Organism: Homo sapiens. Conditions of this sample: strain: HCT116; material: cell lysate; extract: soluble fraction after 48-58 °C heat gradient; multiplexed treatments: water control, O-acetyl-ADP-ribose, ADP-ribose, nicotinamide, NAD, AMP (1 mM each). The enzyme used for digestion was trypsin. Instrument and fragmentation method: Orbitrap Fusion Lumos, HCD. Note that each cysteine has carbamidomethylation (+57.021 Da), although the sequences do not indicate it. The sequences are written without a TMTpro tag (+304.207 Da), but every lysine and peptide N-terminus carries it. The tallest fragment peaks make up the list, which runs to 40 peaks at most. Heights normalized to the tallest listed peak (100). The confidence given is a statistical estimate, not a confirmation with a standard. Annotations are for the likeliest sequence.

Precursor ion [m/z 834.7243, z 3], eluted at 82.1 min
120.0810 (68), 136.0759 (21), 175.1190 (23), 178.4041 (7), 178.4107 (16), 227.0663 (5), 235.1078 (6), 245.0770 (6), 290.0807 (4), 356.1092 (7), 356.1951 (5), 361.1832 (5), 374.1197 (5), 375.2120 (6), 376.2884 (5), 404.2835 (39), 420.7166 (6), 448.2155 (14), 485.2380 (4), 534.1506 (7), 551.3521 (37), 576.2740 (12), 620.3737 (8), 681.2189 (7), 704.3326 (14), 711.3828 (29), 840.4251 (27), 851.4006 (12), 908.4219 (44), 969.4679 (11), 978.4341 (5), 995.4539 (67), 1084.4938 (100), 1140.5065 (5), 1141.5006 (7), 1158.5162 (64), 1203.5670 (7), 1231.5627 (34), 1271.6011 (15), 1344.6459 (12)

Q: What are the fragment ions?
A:
175.12,y1
361.18,y3
448.22,y4
576.27,y5
704.33,y6
851.40,y7
908.42,y8
995.45,y9
1158.52,y10
1271.60,y11
404.28,b1
551.35,b2
711.38,b3
840.43,b4
969.47,b5
1084.49,b6
1231.56,b7
1344.65,b8
978.43,y9-NH3
1140.51,y10-H2O
1141.50,y10-NH3
376.29,a1
1203.57,a7
227.07,int. ED-H2O
245.08,int. ED
290.08,int. CE
356.11,int. EED-H2O
374.12,int. EED
534.15,int. CEED
120.08,imm. F
136.08,imm. Y

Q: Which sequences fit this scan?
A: VFCEEDFLYSGFQQSADR (0.99)

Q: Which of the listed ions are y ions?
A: y1, y3, y4, y5, y6, y7, y8, y9, y10 and y11.